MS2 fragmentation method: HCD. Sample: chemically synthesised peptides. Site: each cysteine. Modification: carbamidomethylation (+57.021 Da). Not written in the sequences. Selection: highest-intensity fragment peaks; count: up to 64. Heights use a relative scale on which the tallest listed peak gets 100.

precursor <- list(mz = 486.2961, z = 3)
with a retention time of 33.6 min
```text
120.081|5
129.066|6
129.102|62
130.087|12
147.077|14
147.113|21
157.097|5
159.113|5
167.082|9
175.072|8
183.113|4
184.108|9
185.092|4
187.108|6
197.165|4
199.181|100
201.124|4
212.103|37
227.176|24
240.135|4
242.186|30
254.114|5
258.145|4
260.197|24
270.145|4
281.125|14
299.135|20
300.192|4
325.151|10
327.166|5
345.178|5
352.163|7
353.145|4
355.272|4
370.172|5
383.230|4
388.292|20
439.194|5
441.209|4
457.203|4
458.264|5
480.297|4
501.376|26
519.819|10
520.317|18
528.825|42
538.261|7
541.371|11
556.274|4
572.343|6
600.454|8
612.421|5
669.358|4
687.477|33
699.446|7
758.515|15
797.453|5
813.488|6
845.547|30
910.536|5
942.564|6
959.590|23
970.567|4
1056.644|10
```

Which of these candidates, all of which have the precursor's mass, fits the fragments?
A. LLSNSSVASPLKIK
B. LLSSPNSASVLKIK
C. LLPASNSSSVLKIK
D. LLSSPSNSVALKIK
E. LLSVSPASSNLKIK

B fits best.

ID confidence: very high, 99%
Peak annotations: 147.11 y1, 260.20 y2, 388.29 y3, 501.38 y4, 687.48 y6, 758.52 y7, 845.55 y8, 959.59 y9, 480.30 y9^2, 1056.64 y10, 528.83 y10^2, 572.34 y11^2, 227.18 b2, 129.10 y1-18, 130.09 y1-17, 242.19 y2-18, 942.56 y9-17, 519.82 y10-18^2, 520.32 y10-17^2, 383.23 b4-18, 199.18 a2, 147.08 internal-SS-28, 157.10 internal-SP-28, 159.11 internal-SV-28, 167.08 internal-SP-18, 175.07 internal-SS, 183.11 internal-LS-18, 184.11 internal-PN-28, 185.09 internal-SP, 187.11 internal-SV, 201.12 internal-LS, 212.10 internal-PN, 240.14 internal-ASV-18, 258.15 internal-ASV, 281.13 internal-SPN-18, 299.14 internal-SPN, 300.19 internal-SVL, 345.18 internal-SASV, 355.27 internal-LKI, 370.17 internal-PNSA, 457.20 internal-PNSAS, 556.27 internal-PNSASV